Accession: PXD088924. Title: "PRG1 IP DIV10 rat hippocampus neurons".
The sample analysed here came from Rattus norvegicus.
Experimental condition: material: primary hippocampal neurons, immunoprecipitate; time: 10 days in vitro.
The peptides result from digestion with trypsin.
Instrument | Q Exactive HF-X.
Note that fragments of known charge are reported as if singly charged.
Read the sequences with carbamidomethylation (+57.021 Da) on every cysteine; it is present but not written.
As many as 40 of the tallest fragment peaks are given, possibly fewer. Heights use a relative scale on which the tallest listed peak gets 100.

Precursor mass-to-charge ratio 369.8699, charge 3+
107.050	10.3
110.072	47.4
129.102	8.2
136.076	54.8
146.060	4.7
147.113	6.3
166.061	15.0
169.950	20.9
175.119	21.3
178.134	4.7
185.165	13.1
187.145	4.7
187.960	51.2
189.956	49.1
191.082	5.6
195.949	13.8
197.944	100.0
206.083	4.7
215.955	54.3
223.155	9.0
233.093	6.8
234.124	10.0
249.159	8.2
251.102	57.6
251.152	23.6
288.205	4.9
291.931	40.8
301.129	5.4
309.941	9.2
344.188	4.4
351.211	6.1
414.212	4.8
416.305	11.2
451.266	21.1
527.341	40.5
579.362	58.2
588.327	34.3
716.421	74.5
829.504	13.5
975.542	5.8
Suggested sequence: DYLHYIRK, probability 99%
Mods: none
Mass error: +0.5 ppm
Share of listed intensity explained: 35%
Bonds covered: 4 of 7
Identified fragments: 110.072 imm H; 129.102 y1-H2O; 136.076 imm Y; 147.113 y1; 251.102 a2; 414.212 int(YLH); 579.362 y4; 716.421 y5; 829.504 y6; 975.542 y7-NH3